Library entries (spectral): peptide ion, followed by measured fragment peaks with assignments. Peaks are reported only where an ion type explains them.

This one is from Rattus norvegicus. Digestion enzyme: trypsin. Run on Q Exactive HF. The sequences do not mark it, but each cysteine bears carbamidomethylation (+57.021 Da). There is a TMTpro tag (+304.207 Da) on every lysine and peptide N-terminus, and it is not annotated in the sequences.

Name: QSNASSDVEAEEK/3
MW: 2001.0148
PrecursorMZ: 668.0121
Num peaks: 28
272.088 7 int. SSD-H2O
290.098 8 int. SSD
305.214 20 tag ion
433.273 19 b1
451.320 57 y1
520.305 8 b2
562.352 4 y2-H2O
580.363 48 y2
616.337 9 b3-H2O
634.348 33 b3
677.391 6 a4
691.393 9 y3-H2O
705.385 77 b4
709.405 38 y3
764.421 6 a5
774.406 4 b5-H2O
775.390 9 b5-NH3
780.441 43 y4
792.416 32 b5
861.435 9 b6-H2O
879.449 8 b6
891.474 9 y5-H2O
909.483 22 y5
976.463 5 b7-H2O
977.449 5 b7-NH3
994.476 100 b7
1093.543 12 b8
1222.590 6 b9
Estimated confidence: firm

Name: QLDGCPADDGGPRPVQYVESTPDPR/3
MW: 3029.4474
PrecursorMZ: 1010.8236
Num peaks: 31
175.119 8 y1
254.161 2 y2-H2O
255.145 5 y2-NH3
272.172 100 y2
305.214 1 tag ion
405.278 1 a1
433.273 6 b1
546.359 3 b2
661.384 10 b3
672.332 1 y6
718.407 2 b4
1161.553 4 b8
1276.579 7 b9
1387.684 2 y12
1643.774 2 b13
1754.874 12 y16
1869.908 3 y17
1967.957 2 b16
2131.021 2 b17
2153.026 1 y20
2230.085 2 b18
2359.130 4 b19
2370.076 6 y22
2446.165 2 b20
2519.219 1 a21
2529.207 2 b21-H2O
2547.214 3 b21
2598.200 1 y24
2741.274 4 b23-H2O
2759.290 47 b23
3030.451 23 prec
Estimated confidence: firm

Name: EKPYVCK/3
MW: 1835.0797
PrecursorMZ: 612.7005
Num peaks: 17
305.215 19 tag ion
406.262 4 a1
434.257 19 b1
451.320 16 y1
701.922 6 y6(2+)
710.417 9 y3
838.563 9 a2
866.558 22 b2
873.482 6 y4
970.536 59 y5
1098.682 7 a4
1126.675 16 b4
1197.748 6 a5
1225.742 4 b5
1357.774 3 a6
1385.767 6 b6
1836.088 100 prec
Estimated confidence: firm

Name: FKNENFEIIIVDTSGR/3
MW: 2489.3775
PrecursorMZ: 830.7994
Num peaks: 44
120.081 3 Imm-F
158.092 3 y1-NH3
175.119 6 y1
232.140 1 y2
302.146 2 y3-NH3
305.214 5 tag ion
319.172 2 y3
420.220 35 y4
424.288 3 a1
452.283 6 b1
518.219 2 y5-NH3
535.247 8 y5
634.315 13 y6
747.400 21 y7
860.483 23 y8
884.585 3 b2
973.567 19 y9
998.628 4 b3
1084.591 8 y10-H2O
1099.675 3 a4
1102.611 13 y10
1127.670 8 b4
1213.718 2 a5
1231.658 3 y11-H2O
1241.712 15 b5
1249.678 11 y11
1346.695 4 y12-NH3
1360.786 8 a6
1363.719 14 y12
1388.781 10 b6
1489.830 7 a7
1492.766 5 y13
1500.799 3 b7-NH3
1517.824 53 b7
1602.914 4 a8
1606.807 8 y14
1613.885 3 b8-NH3
1630.908 39 b8
1726.969 2 b9-NH3
1743.990 17 b9
1857.078 4 b10
2039.110 8 y15
2071.176 3 b12
2490.383 100 prec
Estimated confidence: firm

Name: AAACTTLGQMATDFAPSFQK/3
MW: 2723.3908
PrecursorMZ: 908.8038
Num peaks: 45
120.081 11 Imm-F
157.097 3 int. PS-CO
167.082 3 int. PS-H2O
169.097 3 int. AP
185.092 5 int. PS
186.087 4 int. GQ
203.085 2 int. MA
299.171 4 int. LGQ
305.215 6 tag ion
316.166 2 int. FAP
317.128 2 int. GQM
376.252 5 b1
419.159 3 int. MATD
447.289 6 b2
451.320 23 y1
518.326 11 b3
562.352 4 y2-NH3
579.379 14 y2
678.357 17 b4
726.448 13 y3
751.407 2 a5
761.394 5 b5-H2O
779.404 15 b5
813.480 11 y4
862.441 49 b6-H2O
880.452 38 b6
892.518 5 y5-H2O
910.532 100 y5
965.543 3 a7
975.527 34 b7-H2O
981.569 21 y6
993.536 7 b7
1050.559 25 b8
1128.644 6 y7
1150.623 3 a9
1160.604 3 b9-H2O
1178.617 23 b9
1243.669 4 y8
1291.646 4 b10-H2O
1309.657 26 b10
1344.714 5 y9
1380.694 5 b11
1415.746 3 y10
1578.758 2 b13-H2O
1596.765 3 b13
Estimated confidence: firm